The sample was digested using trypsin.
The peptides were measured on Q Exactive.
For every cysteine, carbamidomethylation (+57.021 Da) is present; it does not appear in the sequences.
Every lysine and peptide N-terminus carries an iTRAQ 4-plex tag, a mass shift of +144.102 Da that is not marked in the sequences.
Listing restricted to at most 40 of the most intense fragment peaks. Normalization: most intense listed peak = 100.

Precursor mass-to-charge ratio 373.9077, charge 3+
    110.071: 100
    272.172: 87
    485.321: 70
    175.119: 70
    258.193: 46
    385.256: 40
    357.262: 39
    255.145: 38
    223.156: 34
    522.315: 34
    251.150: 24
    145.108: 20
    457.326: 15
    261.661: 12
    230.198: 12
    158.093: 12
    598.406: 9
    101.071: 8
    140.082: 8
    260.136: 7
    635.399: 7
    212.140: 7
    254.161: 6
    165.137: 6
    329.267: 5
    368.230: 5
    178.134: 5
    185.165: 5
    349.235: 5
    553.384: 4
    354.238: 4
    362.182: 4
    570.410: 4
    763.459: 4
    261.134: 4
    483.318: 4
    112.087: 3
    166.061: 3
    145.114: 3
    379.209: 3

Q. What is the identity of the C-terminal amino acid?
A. R, that is, arginine.

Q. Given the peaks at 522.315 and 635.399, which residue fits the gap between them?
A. The gap is 113.084, which matches leucine or isoleucine (L/I), residue mass 113.084.

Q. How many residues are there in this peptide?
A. It has 8 residues.

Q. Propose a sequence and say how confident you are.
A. LVQIHIPR
P(correct): 99%

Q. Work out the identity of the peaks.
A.
101.071 immonium Q
110.071 immonium H
112.087 immonium R-NH3
145.108 tag ion
158.093 y1-NH3
175.119 y1
223.156 int(IH-CO)
230.198 a1
251.150 int(IH)
254.161 y2-H2O
255.145 y2-NH3
258.193 b1
261.661 y4^2+
272.172 y2
329.267 a2
357.262 b2
379.209 int(QIH)
385.256 y3
457.326 a3
485.321 b3
522.315 y4
570.410 a4
598.406 b4
635.399 y5
763.459 y6

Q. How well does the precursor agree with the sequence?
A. Using the theoretical m/z of 373.9088, one obtains an error of -3.0 ppm.

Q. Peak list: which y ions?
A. y1, y2, y3, y4, y5 and y6.